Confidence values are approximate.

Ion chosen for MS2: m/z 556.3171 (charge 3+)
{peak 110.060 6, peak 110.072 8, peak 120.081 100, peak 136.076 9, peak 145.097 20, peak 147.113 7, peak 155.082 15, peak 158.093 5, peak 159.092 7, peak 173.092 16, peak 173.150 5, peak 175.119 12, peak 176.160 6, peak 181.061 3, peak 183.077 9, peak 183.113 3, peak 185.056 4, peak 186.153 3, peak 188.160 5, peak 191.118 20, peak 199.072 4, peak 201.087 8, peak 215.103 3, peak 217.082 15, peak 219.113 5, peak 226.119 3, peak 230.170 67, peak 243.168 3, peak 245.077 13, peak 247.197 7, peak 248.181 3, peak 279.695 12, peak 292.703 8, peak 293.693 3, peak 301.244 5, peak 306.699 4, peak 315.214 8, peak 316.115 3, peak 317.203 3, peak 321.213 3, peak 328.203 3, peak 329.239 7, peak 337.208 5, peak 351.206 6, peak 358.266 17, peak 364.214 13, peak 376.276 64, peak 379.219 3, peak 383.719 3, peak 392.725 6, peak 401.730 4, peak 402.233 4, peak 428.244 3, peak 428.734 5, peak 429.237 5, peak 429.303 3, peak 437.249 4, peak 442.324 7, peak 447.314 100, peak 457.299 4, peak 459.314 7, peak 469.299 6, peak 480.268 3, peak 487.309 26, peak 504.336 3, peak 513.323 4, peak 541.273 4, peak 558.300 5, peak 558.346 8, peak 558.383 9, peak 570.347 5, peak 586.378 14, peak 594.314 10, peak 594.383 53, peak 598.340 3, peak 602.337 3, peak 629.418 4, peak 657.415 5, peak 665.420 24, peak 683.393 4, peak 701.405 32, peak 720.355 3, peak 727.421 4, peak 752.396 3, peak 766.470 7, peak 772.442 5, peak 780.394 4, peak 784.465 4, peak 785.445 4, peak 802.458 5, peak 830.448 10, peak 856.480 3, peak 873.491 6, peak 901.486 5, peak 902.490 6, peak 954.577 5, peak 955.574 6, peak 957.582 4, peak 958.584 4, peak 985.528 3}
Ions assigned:
376.276	y_1
447.314	y_2
594.383	y_3
665.420	y_4
766.470	y_5
487.309	b_2
586.378	b_3
293.693	b_3 2+
701.405	b_4
351.206	b_4 2+
830.448	b_5
901.486	b_6
358.266	y_1-H2O
429.303	y_2-H2O
469.299	b_2-H2O
683.393	b_4-H2O
459.314	a_2
558.383	a_3
802.458	a_5
873.491	a_6
145.097	internal-AT-CO
155.082	internal-AT-H2O
173.092	internal-AT
183.077	internal-EA-H2O
191.118	internal-AF-CO
201.087	internal-EA
215.103	internal-VD
217.082	internal-DE-CO
219.113	internal-AF
245.077	internal-DE
316.115	internal-DEA
120.081	immonium F
230.170	cleaved tag
Peptide call: K[TMT6plex]EVDEATAFAK[TMT6plex]
Reliability: fairly confident
Could also be: [TMT6plex]-KEVDEATAFAK[TMT6plex] (doubtful)
The doubt is over which residue is modified.
Calculated monoisotopic mass: 1665.9343 Da
Error: -2.9 ppm
Share of listed intensity explained: 67%
Backbone bonds with an ion: 9 of 10
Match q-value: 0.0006
Organism: Drosophila melanogaster
Measured neutral mass: 1665.929 Da
Order taken from the database: K1-E2

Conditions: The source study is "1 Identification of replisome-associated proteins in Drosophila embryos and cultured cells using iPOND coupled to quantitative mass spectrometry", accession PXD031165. Sample source (organism): Drosophila melanogaster. Sample details: extract: iPOND streptavidin pull-down of EdU-labelled nascent chromatin; multiplexed conditions: EdU pulse and thymidine chase replicates. Digestion enzyme: trypsin. MS2 fragmentation method: HCD.